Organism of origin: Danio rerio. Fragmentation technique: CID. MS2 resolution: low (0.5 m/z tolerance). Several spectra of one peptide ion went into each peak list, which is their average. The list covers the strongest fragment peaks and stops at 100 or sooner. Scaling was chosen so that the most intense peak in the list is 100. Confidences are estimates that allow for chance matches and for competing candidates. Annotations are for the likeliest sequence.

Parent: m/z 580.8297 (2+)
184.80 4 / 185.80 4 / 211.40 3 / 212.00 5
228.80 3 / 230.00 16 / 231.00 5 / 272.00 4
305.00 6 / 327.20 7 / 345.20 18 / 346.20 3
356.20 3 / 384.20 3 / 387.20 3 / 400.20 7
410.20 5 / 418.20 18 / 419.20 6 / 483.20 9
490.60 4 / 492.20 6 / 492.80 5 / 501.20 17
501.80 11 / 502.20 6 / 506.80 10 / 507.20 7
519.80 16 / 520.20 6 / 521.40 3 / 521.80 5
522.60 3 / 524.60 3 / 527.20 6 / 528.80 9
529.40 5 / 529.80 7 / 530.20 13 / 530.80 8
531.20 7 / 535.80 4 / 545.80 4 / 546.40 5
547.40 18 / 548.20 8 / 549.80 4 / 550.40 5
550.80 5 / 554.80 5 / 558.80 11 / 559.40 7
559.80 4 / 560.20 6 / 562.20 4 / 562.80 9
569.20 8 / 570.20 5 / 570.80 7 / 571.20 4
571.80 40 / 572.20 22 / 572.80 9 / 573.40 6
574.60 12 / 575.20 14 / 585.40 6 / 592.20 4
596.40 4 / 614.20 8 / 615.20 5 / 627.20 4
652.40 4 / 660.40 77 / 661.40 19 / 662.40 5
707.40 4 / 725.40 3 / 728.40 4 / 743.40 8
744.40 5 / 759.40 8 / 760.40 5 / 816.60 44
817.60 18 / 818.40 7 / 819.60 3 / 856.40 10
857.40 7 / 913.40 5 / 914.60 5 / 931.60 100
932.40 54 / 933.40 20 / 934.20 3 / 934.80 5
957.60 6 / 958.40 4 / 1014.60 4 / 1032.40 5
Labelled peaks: y4 = 418.20, y5 = 547.40, y6 = 660.40, y7 = 759.40, y8 = 816.60, y9 = 931.60, b2 = 230.00, b3 = 345.20, b5 = 501.20, b6 = 614.20, b7 = 743.40, b8 = 856.40, b9 = 957.60, b10 = 1014.60, y5-H2O = 529.40, b3-H2O = 327.20, b4-H2O = 384.20, b5-H2O = 483.20, b6-H2O = 596.40, b7-H2O = 725.40, y5-NH3 or y10^2 = 530.20, precursor-H2O^2 = 571.80, y4 M+1 = 419.20, y6 M+1 = 661.40, b7 M+1 = 744.40, y7 M+1 = 760.40, y8 M+1 = 817.60, b8 M+1 = 857.40, y9 M+1 = 932.40, b9 M+1 = 958.40
Top hit: TKDGVLEITGK
Reliability: very strong, 99%
Mods: none | Formula: C50H89N13O18 | Share of listed intensity explained: 56% | Cleavages seen: 9 of 10